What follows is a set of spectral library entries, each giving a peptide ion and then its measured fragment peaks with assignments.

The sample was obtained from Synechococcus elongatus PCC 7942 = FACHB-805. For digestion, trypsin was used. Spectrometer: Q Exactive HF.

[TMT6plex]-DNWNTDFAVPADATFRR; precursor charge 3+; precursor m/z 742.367
110.072	484	?
112.087	119	immonium R-NH3
115.087	113	?
116.071	86	?
120.081	849	immonium F
136.076	248	?
141.102	135	?
143.118	67	?
158.093	145	y1-NH3
159.092	122	immonium W
169.097	88	?
175.119	754	y1
183.149	98	?
188.160	91	?
197.129	70	?
199.072	68	?
217.082	93	?
219.113	74	?
226.119	88	?
230.170	999	whole tag
244.093	86	?
248.181	755	?
259.140	76	?
274.187	102	?
284.124	125	int. PAD
301.244	89	?
325.690	201	y5^2
329.239	127	?
340.156	91	?
343.254	81	?
345.197	134	b1
376.276	271	?
377.239	75	?
418.241	219	?
421.704	70	?
433.297	76	?
459.240	195	b2
467.249	220	y8^2
479.218	82	?
479.709	70	?
494.272	76	?
499.344	109	?
520.332	108	?
531.325	241	?
570.855	95	?
586.413	149	?
603.345	93	?
612.429	80	?
617.322	82	a3
633.346	71	y5-NH3
644.409	82	?
645.319	175	b3
650.374	77	y5
668.393	154	?
759.369	220	b4
777.388	138	?
872.447	67	?
873.450	76	?
916.464	149	y8-NH3
933.491	145	y8
975.437	604	b6
1122.506	131	b7
1193.543	143	b8
1326.740	70	?
How sure: very strong, 99%

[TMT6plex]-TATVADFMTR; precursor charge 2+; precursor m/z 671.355
110.072	157	?
112.087	80	immonium R-NH3
115.087	63	?
116.071	75	?
120.081	438	immonium F
136.076	999	?
156.113	88	?
158.093	210	y1-NH3
173.150	39	?
175.119	752	y1
186.153	33	?
188.160	35	?
189.087	38	?
193.097	136	?
199.071	45	?
213.087	64	?
217.082	152	?
221.092	168	?
227.103	36	?
230.170	440	whole tag
235.144	49	?
248.181	96	?
249.124	188	?
249.160	186	?
259.140	60	y2-NH3
263.139	57	?
271.176	245	?
277.118	182	?
277.155	97	?
288.203	53	?
316.150	82	?
328.114	35	?
331.218	59	b1
339.134	92	?
344.213	38	?
346.140	74	?
359.213	40	?
364.150	51	?
376.276	272	?
384.156	287	?
402.255	39	b2
434.240	151	?
447.231	38	?
475.183	36	?
487.272	125	?
489.360	320	?
503.303	59	b3
554.276	198	y4
588.428	176	?
602.372	35	b4
636.315	46	?
654.324	73	?
713.366	54	?
723.379	49	?
751.492	226	?
788.435	163	b6
826.379	41	?
850.560	55	?
870.470	40	?
935.503	37	b7
1184.565	59	?
1186.578	33	?
1187.567	49	?
1188.564	54	?
How sure: very strong, 99%

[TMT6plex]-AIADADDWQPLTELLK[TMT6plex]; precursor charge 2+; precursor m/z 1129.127
159.092	173	immonium W
173.150	50	?
175.156	27	?
176.160	65	?
183.149	82	int. PL-CO
186.153	40	?
188.160	83	?
211.144	73	int. PL
230.170	999	whole tag
231.098	38	int. TE
248.181	31	?
273.212	292	a1
294.181	81	int. PLT-H2O
301.207	787	b1
302.098	29	int. DAD
312.192	68	int. PLT
315.145	38	int. WQ
344.182	47	int. LTE
376.276	716	y1
386.296	197	a2
405.213	32	?
414.291	519	b2
423.224	63	?
441.234	127	int. PLTE
457.333	38	a3
485.329	250	b3
489.360	335	y2
526.324	44	?
528.371	32	?
536.309	30	?
554.318	75	int. PLTEL
600.355	767	b4
602.444	275	y3
667.403	26	int. PLTELL
671.392	116	b5
713.475	27	y4-H2O
731.487	147	y4
786.419	332	b6
814.519	25	y5-H2O
832.534	188	y5
883.438	32	b7-H2O
885.546	25	?
901.447	767	b7
945.618	39	y6
1024.660	51	y7-H2O
1042.671	637	y7
1059.531	85	a8
1086.529	42	?
1087.526	196	b8
1104.553	97	?
1120.626	44	?
1153.708	62	y8-NH3
1170.731	49	y8
1187.590	75	a9
1197.573	35	b9-H2O
1215.584	348	b9
1356.810	87	y9
1426.726	27	?
1471.836	37	y10
1472.840	48	y10 iso1
1657.917	25	?
1658.903	48	?
1844.967	30	?
2100.120	34	?
How sure: very strong, 99%

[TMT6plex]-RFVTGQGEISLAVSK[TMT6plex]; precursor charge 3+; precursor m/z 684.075
110.072	169	?
112.087	75	immonium R-NH3
120.081	363	immonium F
136.076	443	?
143.118	168	?
155.081	87	?
157.133	73	int. LA-CO
158.092	112	int. GQ-CO
159.077	70	int. TG
159.092	92	?
169.134	110	?
173.128	161	int. VT-CO
175.119	384	?
183.149	104	?
185.128	66	int. LA
186.087	61	int. GQ
187.072	72	int. GE
187.108	62	int. VS
197.129	163	?
201.123	229	int. VT
212.103	61	?
213.087	66	?
225.123	240	?
230.170	999	whole tag
248.181	380	?
310.212	464	?
325.187	97	?
338.207	322	?
355.234	155	?
359.029	163	?
376.276	624	y1
377.239	157	?
433.297	105	?
445.774	89	?
459.771	107	b6^2
463.308	828	y2
466.265	151	?
488.283	137	b7^2
489.361	84	?
538.806	315	?
552.804	798	b8^2
562.377	536	y3
595.349	111	?
598.341	64	?
609.347	223	b9^2
633.413	527	y4
638.864	105	?
643.856	435	b10-H2O^2
652.862	457	b10^2
670.452	66	?
676.052	82	?
695.403	64	?
695.908	67	?
700.398	109	b11-H2O^2
709.404	86	b11^2
731.376	87	?
744.923	136	b12^2
746.498	129	y5
833.529	231	y6
947.044	94	?
948.047	101	?
1076.602	99	a8
1104.599	261	b8
1286.704	69	b10-H2O
How sure: very strong, 99%

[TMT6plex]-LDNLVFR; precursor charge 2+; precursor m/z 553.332
110.072	58	?
112.087	128	immonium R-NH3
115.087	79	?
116.071	105	?
120.081	519	immonium F
132.070	22	?
136.076	22	?
157.109	36	y1-H2O
158.093	246	y1-NH3
173.150	26	?
175.119	999	y1
176.160	37	?
186.153	35	?
188.160	70	?
190.098	202	?
200.139	42	int. NL-CO
211.482	57	?
219.149	47	int. VF-CO
228.134	78	int. NL
230.077	90	int. DN
230.170	563	whole tag
247.144	41	int. VF
248.181	55	?
262.155	33	?
287.150	21	?
305.161	309	y2-NH3
315.259	120	a1
322.187	151	y2
327.203	70	int. NLV
343.161	151	int. DNL
343.254	147	b1
360.281	30	?
376.276	27	?
386.297	31	?
397.172	29	?
404.229	62	y3-NH3
421.256	72	y3
442.229	37	int. DNLV
458.281	483	b2
475.308	22	?
500.287	24	?
506.281	26	?
510.255	22	?
511.255	24	?
534.340	66	y4
544.328	108	precursor-H2O^2
544.820	22	precursor-NH3^2
571.319	21	?
572.324	953	b3
577.318	47	?
631.356	88	y5-NH3
648.383	718	y5
657.413	376	a4
685.408	848	b4
746.383	33	y6-NH3
756.482	105	a5
763.410	190	y6
784.476	344	b5
876.493	109	?
903.552	25	?
930.504	71	?
933.516	36	?
947.531	339	?
948.530	584	?
How sure: very strong, 99%